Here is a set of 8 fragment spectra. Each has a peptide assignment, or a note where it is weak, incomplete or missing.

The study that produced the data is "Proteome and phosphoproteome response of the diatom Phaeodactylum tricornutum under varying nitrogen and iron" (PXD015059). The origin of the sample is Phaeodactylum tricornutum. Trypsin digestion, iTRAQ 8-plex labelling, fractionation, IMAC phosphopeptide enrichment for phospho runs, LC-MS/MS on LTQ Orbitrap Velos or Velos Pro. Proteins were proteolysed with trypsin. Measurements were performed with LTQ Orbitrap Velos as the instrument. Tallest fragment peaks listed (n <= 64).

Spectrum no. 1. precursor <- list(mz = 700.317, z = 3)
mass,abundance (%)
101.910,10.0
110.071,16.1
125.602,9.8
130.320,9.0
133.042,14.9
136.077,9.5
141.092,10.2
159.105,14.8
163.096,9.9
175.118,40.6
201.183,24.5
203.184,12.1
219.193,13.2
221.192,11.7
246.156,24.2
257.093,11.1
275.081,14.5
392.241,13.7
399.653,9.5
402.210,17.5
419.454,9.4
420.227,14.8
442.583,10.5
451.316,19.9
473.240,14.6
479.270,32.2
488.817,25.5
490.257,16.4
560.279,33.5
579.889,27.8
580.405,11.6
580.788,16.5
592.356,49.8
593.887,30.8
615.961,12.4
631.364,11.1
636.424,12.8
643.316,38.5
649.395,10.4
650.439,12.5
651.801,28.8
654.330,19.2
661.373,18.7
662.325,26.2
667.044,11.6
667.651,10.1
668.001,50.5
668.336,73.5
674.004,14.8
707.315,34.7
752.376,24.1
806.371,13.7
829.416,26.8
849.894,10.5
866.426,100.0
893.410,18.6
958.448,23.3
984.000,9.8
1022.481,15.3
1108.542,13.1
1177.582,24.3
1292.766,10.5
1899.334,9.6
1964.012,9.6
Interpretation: [iTRAQ8plex]-SSLC[Carbamidomethyl]NLESVM[Oxidation]SASS[Phospho]AR
Confidence: 65%
Lower-ranked matches: [iTRAQ8plex]-SSLC[Carbamidomethyl]NLESVM[Oxidation]SAS[Phospho]SAR (prob. 30%)
The fragments leave the site open.
Marked peaks for the leading candidate:
m/z 133.042: Imm-C(cam)
m/z 175.118: y1
m/z 246.156: y2
m/z 392.241: b1
m/z 402.210: y4-98
m/z 473.240: y5-98
m/z 479.270: b2
m/z 560.279: y6-98
m/z 592.356: b3
m/z 667.651: precursor-98(3+)
m/z 707.315: y7-98
m/z 752.376: b4
m/z 806.371: y8-98
m/z 866.426: b5
m/z 893.410: y9-98
m/z 1108.542: b7
m/z 1177.582: b8-18

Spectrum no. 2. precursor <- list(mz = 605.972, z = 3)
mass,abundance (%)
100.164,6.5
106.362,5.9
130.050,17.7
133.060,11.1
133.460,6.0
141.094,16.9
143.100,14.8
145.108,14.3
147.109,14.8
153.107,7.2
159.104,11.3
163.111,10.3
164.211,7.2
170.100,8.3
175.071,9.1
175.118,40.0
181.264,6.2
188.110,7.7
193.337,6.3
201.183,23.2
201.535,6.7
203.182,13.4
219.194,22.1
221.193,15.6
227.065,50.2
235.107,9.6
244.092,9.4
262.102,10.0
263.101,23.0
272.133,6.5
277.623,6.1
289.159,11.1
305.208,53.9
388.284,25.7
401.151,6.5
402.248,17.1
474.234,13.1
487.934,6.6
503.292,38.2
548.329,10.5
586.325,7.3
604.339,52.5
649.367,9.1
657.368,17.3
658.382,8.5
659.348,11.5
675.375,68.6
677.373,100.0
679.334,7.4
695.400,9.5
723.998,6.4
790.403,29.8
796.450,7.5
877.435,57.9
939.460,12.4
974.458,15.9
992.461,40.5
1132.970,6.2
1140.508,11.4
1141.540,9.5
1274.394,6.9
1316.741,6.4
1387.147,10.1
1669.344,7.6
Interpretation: [Acetyl]-SDK[iTRAQ8plex]FDSDATTLNR
Confidence: 99%
Formula: C69[13C]7H122N21[15N]O29; Matched intensity: 58%; Bond coverage: 11 of 12; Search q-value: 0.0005; Order not shown by the fragments: D2-K3
Marked peaks:
m/z 130.050: b1
m/z 175.118: y1
m/z 227.065: b2-18
m/z 235.107: int(FD-28)
m/z 263.101: int(FD)
m/z 272.133: y2-17
m/z 289.159: y2
m/z 402.248: y3
m/z 503.292: y4
m/z 548.329: int(DK[iTRAQ8plex])
m/z 586.325: y5-18
m/z 604.339: y5
m/z 657.368: y6-18
m/z 675.375: y6
m/z 677.373: b3
m/z 695.400: int(DK[iTRAQ8plex]F)
m/z 790.403: y7
m/z 877.435: y8
m/z 939.460: b5
m/z 974.458: y9-18
m/z 992.461: y9
m/z 1141.540: b7

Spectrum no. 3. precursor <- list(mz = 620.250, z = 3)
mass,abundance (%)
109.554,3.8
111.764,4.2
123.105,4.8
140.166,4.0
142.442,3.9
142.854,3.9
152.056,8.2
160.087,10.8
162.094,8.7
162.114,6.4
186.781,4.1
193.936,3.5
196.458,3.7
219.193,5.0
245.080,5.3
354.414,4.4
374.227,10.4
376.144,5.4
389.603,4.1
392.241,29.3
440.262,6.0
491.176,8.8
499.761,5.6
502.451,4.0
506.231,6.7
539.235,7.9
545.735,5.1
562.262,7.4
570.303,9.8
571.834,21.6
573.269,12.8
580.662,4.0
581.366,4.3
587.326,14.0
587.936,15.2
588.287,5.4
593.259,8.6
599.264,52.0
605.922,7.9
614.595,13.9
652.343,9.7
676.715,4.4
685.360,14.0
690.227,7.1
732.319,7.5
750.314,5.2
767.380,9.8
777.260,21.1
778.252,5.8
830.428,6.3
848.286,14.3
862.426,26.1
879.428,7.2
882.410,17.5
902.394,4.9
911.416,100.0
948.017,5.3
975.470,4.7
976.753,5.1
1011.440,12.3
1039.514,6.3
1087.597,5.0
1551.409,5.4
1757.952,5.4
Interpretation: [iTRAQ8plex]-SPYDDEASNM[Oxidation]S[Phospho]SR
Confidence: 60%
Lower-ranked matches: [iTRAQ8plex]-SPYDDEASNM[Oxidation]SS[Phospho]R (prob. 35%)
The fragments leave the site open.
Marked peaks for the leading candidate:
m/z 392.241: b1
m/z 652.343: b3
m/z 676.715: y11-18(2+)
m/z 690.227: y5
m/z 750.314: y7-98
m/z 767.380: b4
m/z 777.260: y6
m/z 848.286: y7
m/z 882.410: b5
m/z 1011.440: b6

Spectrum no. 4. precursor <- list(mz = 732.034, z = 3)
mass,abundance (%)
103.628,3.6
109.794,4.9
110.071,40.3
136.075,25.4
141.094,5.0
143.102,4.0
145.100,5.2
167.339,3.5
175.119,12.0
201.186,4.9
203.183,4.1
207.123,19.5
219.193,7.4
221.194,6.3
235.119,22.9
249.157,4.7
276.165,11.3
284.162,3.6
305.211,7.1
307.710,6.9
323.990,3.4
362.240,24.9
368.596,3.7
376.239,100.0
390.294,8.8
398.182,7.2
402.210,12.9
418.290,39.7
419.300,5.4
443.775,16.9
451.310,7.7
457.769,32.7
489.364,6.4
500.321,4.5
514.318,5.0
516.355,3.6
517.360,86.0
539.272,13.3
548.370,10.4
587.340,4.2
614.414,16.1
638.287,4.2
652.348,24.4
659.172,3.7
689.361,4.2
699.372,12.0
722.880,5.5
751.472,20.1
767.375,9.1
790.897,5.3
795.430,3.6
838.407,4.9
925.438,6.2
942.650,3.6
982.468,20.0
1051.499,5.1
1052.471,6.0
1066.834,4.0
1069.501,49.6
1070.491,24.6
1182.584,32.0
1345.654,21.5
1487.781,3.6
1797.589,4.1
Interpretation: [iTRAQ8plex]-LVPHYISGSADLHGS[Phospho]TR
Confidence: 95%
Formula: C86[13C]7H149N27[15N]O31P; Matched intensity: 75%; Bond coverage: 9 of 16; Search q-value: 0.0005; Order not shown by the fragments: S7-D11, L12-S15
Marked peaks:
m/z 110.071: Imm-H
m/z 136.075: Imm-Y
m/z 175.119: y1
m/z 207.123: int(PH-28)
m/z 235.119: int(PH)
m/z 276.165: y2
m/z 305.211: cleaved tag
m/z 376.239: b4(2+)
m/z 390.294: a1
m/z 398.182: int(PHY)
m/z 402.210: y4-98
m/z 418.290: b1
m/z 457.769: b5(2+)
m/z 489.364: a2
m/z 514.318: b6(2+)
m/z 517.360: b2
m/z 539.272: y5-98
m/z 614.414: b3
m/z 652.348: y6-98
m/z 699.372: precursor-98(3+)
m/z 722.880: b11(2+)
m/z 751.472: b4
m/z 767.375: y7-98
m/z 838.407: y8-98
m/z 925.438: y9-98
m/z 982.468: y10-98
m/z 1069.501: y11-98
m/z 1182.584: y12-98
m/z 1345.654: y13-98

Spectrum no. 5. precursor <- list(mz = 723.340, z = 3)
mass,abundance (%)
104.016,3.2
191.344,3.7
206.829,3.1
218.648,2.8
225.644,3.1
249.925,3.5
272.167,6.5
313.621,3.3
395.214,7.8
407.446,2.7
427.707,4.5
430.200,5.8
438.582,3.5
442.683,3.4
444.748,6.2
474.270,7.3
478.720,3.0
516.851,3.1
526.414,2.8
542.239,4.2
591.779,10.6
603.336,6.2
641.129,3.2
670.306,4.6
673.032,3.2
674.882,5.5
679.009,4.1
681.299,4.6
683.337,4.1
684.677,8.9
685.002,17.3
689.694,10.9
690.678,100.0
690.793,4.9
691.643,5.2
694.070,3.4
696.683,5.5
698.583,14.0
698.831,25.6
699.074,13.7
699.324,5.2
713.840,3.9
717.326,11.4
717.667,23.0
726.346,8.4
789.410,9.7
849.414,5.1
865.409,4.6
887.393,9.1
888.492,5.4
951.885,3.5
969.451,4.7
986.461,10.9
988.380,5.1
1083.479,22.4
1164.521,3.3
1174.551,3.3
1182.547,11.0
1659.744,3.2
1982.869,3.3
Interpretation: [iTRAQ8plex]-AASS[Phospho]WVVNDQDHTTPR
Confidence: 50%
Lower-ranked matches: [iTRAQ8plex]-AAS[Phospho]SWVVNDQDHTTPR (prob. 45%)
The fragments leave the site open.
Marked peaks for the leading candidate:
m/z 272.167: y2
m/z 427.707: y7(2+)
m/z 474.270: y4
m/z 542.239: y9(2+)
m/z 591.779: y10(2+)
m/z 603.336: b4-98
m/z 690.678: precursor-98(3+)
m/z 717.326: precursor-18(3+)
m/z 717.667: precursor-17(3+)
m/z 726.346: y6
m/z 789.410: b5-98
m/z 849.414: b13-98(2+)
m/z 887.393: b5
m/z 888.492: b6-98
m/z 969.451: y8
m/z 986.461: b6
m/z 1083.479: y9
m/z 1164.521: y10-18
m/z 1182.547: y10

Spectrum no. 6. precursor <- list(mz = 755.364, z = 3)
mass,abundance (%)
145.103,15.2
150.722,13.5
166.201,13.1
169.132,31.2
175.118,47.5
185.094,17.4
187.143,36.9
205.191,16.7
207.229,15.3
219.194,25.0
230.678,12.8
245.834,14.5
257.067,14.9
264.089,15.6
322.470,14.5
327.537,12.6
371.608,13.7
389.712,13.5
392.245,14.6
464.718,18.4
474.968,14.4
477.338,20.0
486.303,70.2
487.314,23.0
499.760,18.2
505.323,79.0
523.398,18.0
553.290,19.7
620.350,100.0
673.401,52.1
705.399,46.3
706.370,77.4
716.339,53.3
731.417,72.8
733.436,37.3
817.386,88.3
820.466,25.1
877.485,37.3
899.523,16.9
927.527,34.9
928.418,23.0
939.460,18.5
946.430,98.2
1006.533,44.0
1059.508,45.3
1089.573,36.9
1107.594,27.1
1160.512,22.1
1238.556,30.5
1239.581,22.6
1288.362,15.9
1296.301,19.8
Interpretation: [iTRAQ8plex]-TVDLSGETLETYS[Phospho]THAR
Confidence: 60%
Lower-ranked matches: [iTRAQ8plex]-TVDLSGETLETYST[Phospho]HAR (prob. 40%)
The fragments leave the site open.
Marked peaks for the leading candidate:
m/z 175.118: y1
m/z 477.338: a2
m/z 487.314: b2-18
m/z 505.323: b2
m/z 553.290: y5-98
m/z 620.350: b3
m/z 716.339: y6-98
m/z 733.436: b4
m/z 817.386: y7-98
m/z 820.466: b5
m/z 877.485: b6
m/z 946.430: y8-98
m/z 1006.533: b7
m/z 1059.508: y9-98
m/z 1089.573: b8-18
m/z 1107.594: b8

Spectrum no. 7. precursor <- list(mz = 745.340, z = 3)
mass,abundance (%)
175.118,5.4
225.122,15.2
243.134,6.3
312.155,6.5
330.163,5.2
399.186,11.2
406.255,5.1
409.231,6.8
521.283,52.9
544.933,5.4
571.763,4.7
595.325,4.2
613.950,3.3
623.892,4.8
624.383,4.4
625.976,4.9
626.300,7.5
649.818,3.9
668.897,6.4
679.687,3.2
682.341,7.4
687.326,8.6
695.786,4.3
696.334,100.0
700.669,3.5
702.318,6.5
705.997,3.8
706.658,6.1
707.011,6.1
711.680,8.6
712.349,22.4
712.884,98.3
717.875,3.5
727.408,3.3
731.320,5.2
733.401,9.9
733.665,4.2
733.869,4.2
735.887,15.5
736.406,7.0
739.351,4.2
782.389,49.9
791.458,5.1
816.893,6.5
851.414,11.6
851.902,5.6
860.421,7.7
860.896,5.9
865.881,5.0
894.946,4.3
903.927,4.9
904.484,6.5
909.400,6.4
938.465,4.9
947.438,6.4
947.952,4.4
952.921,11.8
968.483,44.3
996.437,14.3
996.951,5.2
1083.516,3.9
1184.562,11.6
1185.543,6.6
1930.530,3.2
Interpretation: [Acetyl]-SLSSSS[Phospho]PPARPSS[Phospho]PVSVPHR
Confidence: 85%
Lower-ranked matches: [Acetyl]-SLSSSS[Phospho]PPARPS[Phospho]SPVSVPHR (prob. 10%)
The fragments leave the site open.
Formula: C88H146N28O36P2; Matched intensity: 28%; Bond coverage: 13 of 19; Order not shown by the fragments: P8-A9, P11-S13, P14-V15, S16-V17, P18-H19
Marked peaks for the leading candidate:
m/z 175.118: y1
m/z 225.122: b2-18
m/z 243.134: b2
m/z 312.155: b3-18
m/z 330.163: b3
m/z 399.186: b4-18
m/z 409.231: y3
m/z 571.763: y10(2+)
m/z 595.325: y5
m/z 649.818: y11(2+)
m/z 702.318: y19(3+)
m/z 733.401: y14-98(2+)
m/z 733.869: y13(2+)
m/z 782.389: y14(2+)
m/z 791.458: y7
m/z 816.893: y15-98(2+)
m/z 860.421: y16-98(2+)
m/z 865.881: y15(2+)
m/z 903.927: y17-98(2+)
m/z 909.400: y16(2+)
m/z 947.438: y18-98(2+)
m/z 952.921: y17(2+)
m/z 996.437: y18(2+)

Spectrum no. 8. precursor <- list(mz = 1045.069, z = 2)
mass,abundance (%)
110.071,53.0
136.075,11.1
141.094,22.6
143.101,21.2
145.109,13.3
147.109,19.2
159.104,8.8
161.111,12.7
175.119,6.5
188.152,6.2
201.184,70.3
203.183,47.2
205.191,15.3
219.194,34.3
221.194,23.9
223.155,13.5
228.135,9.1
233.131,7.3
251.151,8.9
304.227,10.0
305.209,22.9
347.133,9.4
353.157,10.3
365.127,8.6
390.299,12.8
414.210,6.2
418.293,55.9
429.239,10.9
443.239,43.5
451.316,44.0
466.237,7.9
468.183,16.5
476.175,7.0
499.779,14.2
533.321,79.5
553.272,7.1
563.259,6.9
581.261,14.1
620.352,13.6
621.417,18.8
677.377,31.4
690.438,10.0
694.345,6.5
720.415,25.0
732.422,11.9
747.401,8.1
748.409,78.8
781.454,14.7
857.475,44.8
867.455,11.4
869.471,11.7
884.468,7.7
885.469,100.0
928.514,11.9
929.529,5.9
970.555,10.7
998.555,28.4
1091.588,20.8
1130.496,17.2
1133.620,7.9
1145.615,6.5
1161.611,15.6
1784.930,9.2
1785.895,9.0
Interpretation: [iTRAQ8plex]-LDSGAHIYFC[Carbamidomethyl]GLK[iTRAQ8plex]
Confidence: 99%
Formula: C81[13C]14H149N23[15N]2O25S; Matched intensity: 62%; Bond coverage: 11 of 12; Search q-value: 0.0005; Order not shown by the fragments: G11-L12
Marked peaks:
m/z 110.071: Imm-H
m/z 136.075: Imm-Y
m/z 223.155: int(HI-28)
m/z 251.151: int(HI)
m/z 305.209: cleaved tag
m/z 353.157: int(SGAH)
m/z 365.127: int(FC[Carbamidomethyl]G)
m/z 390.299: a1
m/z 414.210: int(HIY)
m/z 418.293: b1
m/z 443.239: b6(2+)
m/z 451.316: y1
m/z 499.779: b7(2+)
m/z 533.321: b2
m/z 620.352: b3
m/z 621.417: y3
m/z 677.377: b4
m/z 720.415: a5
m/z 748.409: b5
m/z 781.454: y4
m/z 857.475: a6
m/z 867.455: b6-18
m/z 885.469: b6
m/z 928.514: y5
m/z 970.555: a7
m/z 998.555: b7
m/z 1091.588: y6
m/z 1133.620: a8
m/z 1161.611: b8